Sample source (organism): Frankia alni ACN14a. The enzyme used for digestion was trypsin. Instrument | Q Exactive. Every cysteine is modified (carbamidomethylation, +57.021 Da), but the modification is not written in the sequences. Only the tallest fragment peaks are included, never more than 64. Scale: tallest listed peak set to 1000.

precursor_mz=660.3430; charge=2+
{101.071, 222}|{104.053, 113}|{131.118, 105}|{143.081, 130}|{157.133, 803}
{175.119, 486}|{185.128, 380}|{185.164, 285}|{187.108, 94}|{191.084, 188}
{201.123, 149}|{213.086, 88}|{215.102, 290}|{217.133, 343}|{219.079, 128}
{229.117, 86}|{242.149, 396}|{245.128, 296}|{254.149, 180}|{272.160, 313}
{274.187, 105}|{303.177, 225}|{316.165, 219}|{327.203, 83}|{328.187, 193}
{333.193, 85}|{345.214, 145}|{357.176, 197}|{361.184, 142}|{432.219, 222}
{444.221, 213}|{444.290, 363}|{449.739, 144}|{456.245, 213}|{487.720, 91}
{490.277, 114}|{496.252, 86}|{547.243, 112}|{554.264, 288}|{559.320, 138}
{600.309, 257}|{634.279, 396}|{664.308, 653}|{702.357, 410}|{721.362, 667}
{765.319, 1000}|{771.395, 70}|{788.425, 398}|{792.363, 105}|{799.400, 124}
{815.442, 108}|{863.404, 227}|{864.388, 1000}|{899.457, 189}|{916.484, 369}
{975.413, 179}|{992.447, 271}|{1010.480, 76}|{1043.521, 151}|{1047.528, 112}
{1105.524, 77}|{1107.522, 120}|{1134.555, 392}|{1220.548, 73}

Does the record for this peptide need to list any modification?
Yes. To report: oxidation on M10.

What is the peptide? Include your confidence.
VIPFAQPGSM[+15.9949]TR
Posterior probability: 95%
Runners-up: none in contention

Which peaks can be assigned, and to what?
175.12 y1 +R, 664.31 y6, 792.36 y7 +Q, 863.40 y8 +A, 1010.48 y9 +F, 1107.52 y10 +P, 554.26 y10(2+), 600.31 y6-64, 799.40 y8-64, 1043.52 y10-64, 185.16 a2, 101.07 immonium Q, 104.05 immonium M
Probably co-isolated: VDLQVMSDEQR [z=2] - 215.10 b2, 303.18 y2, 328.19 b3, 432.22 y3, 456.25 b4, 547.24 y4, 634.28 y5, 765.32 y6, 864.39 y7, 992.45 y8, 1105.52 y9, 1220.55 y10